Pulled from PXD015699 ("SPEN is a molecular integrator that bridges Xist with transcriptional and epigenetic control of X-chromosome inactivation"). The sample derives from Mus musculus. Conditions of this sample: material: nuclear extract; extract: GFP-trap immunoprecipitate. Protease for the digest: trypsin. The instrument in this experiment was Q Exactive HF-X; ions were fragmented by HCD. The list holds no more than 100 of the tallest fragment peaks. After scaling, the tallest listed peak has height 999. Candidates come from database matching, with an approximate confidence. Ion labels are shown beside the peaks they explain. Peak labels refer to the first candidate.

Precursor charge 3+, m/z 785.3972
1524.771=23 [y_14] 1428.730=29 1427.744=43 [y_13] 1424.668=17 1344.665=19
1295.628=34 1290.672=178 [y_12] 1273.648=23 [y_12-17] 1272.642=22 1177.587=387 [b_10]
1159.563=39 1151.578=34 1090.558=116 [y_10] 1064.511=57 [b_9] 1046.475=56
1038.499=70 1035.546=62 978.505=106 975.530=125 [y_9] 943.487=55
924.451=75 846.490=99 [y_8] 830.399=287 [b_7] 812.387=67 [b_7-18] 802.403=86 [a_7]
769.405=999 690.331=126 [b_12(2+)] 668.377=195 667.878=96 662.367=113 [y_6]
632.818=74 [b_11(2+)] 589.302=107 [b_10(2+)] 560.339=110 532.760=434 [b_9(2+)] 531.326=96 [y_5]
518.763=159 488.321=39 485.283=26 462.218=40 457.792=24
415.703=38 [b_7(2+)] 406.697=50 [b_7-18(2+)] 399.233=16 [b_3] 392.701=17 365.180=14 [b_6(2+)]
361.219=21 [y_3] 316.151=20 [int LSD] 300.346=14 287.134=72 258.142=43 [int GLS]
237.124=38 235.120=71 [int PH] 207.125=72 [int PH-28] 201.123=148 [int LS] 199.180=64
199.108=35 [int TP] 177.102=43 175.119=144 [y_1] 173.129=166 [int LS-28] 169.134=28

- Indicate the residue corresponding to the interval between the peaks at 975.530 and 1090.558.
  Difference 115.028, in line with aspartate (D) (residue mass 115.027).

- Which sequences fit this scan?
  * RELSENTPHLSDEALMGLSVR (near certain, 99%)

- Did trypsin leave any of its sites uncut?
  1, located after R1.

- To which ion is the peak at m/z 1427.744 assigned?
  Peak m/z 1427.744 -> y_13: the last 13 residues (HLSDEALMGLSVR), charge 1+.